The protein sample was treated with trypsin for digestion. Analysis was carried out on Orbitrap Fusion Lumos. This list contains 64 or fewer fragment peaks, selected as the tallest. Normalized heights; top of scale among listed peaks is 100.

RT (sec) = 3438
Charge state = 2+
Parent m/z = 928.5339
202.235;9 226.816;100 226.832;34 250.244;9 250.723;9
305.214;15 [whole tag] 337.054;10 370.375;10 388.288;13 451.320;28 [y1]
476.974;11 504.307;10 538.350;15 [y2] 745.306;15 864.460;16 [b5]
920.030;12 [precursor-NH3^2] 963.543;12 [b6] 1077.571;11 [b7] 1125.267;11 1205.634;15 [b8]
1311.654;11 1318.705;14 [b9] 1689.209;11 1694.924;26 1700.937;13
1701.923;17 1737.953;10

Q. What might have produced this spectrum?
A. [+304.2071]-TTVEEVNQLSK[+304.2071], 99%